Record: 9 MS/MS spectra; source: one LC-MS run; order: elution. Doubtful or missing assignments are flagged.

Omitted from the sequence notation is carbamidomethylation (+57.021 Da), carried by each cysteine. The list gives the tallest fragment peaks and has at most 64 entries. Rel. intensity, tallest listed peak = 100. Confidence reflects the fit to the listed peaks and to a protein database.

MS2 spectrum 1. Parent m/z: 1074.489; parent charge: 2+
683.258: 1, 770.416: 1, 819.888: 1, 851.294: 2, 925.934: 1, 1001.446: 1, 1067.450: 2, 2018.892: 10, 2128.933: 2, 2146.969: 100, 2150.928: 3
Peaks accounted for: no assignments
ID: unknown

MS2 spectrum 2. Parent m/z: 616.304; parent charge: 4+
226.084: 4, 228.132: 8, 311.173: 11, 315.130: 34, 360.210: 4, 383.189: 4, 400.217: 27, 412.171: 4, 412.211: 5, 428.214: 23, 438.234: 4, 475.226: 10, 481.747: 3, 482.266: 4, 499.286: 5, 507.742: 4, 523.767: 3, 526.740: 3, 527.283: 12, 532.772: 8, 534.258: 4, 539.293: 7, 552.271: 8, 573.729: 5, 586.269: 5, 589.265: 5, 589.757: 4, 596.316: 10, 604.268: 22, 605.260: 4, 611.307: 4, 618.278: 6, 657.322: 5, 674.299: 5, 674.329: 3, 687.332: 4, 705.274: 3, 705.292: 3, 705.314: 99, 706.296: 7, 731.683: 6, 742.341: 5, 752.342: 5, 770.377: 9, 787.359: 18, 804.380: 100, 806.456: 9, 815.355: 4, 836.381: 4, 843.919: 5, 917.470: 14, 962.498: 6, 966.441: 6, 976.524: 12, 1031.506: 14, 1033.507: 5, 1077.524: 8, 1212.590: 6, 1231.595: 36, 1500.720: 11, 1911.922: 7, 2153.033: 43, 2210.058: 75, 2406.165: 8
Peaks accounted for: no assignments
ID: no reliable match
Some peaks fit a peptide that may have been co-isolated: AENIVTEDGQR [z=2] - 315.13 b_3 | 428.21 b_4 | 475.23 y_4 | 527.28 b_5 | 604.27 y_5 | 705.31 y_6 | 804.38 y_7 | 917.47 y_8 | 1031.51 y_9

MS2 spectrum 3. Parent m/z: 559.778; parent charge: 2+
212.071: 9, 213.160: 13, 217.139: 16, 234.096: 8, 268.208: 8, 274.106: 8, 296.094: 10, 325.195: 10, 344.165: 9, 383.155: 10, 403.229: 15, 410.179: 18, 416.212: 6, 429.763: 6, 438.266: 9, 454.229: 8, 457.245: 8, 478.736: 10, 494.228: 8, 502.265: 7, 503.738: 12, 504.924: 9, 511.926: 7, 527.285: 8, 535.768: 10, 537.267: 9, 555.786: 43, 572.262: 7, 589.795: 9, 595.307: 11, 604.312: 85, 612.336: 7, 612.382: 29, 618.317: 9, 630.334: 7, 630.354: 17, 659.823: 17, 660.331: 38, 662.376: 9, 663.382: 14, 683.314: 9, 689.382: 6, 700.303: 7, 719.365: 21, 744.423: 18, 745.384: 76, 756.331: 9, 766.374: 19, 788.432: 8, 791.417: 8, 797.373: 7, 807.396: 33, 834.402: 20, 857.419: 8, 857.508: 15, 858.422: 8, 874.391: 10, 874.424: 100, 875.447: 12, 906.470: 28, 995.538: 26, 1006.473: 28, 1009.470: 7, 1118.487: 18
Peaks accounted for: no assignments
ID: not identified

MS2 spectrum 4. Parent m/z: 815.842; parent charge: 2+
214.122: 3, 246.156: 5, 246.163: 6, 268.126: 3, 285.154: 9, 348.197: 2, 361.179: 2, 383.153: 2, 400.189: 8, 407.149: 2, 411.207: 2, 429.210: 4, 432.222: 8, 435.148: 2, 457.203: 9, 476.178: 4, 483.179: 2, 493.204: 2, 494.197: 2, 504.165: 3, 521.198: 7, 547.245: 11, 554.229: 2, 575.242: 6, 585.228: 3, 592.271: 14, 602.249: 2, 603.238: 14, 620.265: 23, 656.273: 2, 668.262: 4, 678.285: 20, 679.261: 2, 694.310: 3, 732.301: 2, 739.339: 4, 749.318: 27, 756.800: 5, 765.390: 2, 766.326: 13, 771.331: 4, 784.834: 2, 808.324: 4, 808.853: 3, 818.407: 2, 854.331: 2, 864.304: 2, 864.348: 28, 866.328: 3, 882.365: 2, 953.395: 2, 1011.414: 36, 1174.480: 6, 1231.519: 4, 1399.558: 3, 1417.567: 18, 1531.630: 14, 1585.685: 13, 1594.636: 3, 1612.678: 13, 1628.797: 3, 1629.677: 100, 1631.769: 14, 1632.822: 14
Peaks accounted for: no assignments
ID: not identified
Some peaks fit a peptide that may have been co-isolated: VNANGYFDAMDADAR [z=2] - 246.16 y_2 | 285.15 b_3 | 432.22 y_4 | 547.25 y_5 | 678.29 y_6 | 864.35 y_8 | 1011.41 y_9 | 1174.48 y_10

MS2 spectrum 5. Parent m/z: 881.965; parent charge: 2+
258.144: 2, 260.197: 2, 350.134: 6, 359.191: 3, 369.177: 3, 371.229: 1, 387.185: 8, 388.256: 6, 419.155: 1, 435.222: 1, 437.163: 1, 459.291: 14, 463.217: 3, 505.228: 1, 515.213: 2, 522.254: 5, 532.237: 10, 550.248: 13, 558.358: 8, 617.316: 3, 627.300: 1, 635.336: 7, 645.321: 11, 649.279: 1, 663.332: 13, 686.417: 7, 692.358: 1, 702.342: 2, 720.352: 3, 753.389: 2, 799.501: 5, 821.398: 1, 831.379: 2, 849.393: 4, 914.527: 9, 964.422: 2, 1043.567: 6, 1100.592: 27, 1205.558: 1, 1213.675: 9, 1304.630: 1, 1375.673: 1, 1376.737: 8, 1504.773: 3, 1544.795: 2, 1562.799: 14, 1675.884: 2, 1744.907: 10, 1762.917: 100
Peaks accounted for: no assignments
ID: not identified

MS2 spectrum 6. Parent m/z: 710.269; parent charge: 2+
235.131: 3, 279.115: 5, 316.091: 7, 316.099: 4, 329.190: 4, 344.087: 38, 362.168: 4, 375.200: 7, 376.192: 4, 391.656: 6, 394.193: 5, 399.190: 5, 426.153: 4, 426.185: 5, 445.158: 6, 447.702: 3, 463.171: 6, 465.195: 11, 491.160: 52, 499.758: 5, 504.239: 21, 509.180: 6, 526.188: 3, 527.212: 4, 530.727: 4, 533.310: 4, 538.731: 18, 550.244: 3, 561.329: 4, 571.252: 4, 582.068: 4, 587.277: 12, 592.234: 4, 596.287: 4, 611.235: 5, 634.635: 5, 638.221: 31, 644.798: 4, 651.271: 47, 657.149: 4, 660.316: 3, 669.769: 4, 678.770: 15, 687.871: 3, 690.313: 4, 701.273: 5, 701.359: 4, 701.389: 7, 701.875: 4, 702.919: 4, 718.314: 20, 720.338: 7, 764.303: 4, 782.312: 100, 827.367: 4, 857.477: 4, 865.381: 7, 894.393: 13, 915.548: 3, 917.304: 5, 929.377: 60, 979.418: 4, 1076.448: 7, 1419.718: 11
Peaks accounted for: no assignments
ID: not identified

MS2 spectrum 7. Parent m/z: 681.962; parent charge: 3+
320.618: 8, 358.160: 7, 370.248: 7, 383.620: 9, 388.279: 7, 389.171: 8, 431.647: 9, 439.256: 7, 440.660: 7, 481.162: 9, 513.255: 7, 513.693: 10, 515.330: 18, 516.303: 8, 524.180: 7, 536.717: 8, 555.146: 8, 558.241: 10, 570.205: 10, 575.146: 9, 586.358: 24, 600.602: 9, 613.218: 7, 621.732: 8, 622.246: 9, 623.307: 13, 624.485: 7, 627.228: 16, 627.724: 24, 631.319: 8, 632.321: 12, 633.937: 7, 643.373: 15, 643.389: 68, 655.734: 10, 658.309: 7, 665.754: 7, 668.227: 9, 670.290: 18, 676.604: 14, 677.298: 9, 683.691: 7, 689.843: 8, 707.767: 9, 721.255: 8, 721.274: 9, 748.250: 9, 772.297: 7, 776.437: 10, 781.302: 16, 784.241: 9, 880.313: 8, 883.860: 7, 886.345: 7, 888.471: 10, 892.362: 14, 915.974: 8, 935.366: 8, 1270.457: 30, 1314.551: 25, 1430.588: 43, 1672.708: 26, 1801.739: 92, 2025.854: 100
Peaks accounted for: no assignments
ID: none found

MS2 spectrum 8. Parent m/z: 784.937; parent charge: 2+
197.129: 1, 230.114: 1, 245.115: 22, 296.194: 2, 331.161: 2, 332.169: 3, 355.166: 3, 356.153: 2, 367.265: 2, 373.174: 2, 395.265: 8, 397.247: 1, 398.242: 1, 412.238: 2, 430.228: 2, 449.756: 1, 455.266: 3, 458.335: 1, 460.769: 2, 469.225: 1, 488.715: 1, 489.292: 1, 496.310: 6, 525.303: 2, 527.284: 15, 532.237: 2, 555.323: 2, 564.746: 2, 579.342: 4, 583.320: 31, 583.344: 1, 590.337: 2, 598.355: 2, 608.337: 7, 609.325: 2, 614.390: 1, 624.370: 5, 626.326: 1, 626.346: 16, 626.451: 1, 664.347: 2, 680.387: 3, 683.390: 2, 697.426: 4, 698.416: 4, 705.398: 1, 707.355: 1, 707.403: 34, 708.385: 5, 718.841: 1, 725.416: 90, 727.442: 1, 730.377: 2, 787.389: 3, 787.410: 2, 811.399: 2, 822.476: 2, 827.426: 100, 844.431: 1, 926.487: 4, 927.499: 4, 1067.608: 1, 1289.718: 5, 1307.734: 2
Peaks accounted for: no assignments
ID: no confident match

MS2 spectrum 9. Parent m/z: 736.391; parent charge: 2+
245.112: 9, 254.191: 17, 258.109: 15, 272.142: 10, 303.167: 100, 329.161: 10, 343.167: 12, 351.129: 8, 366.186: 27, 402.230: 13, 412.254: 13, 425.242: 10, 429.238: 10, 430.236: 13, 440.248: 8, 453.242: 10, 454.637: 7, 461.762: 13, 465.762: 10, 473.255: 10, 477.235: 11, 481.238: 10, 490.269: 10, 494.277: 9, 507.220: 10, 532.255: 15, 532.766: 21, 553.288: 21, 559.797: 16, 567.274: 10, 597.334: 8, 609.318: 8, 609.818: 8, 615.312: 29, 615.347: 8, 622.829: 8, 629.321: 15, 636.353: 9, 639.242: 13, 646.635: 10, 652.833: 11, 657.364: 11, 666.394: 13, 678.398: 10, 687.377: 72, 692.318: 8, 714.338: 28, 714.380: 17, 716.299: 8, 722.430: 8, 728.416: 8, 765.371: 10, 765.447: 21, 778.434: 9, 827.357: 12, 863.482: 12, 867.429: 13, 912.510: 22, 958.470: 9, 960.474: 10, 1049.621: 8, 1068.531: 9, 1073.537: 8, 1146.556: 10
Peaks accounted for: no assignments
ID: unassigned

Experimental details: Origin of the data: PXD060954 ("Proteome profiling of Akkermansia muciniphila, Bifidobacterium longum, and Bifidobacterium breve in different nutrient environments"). The sample analysed here came from Akkermansia muciniphila ATCC BAA-835. Conditions of this sample: strain: ATCC BAA-835; treatment: monoculture; medium: BHI base medium; material: cell pellet; time: 24 h. Proteins were proteolysed with trypsin. Instrument: timsTOF Pro.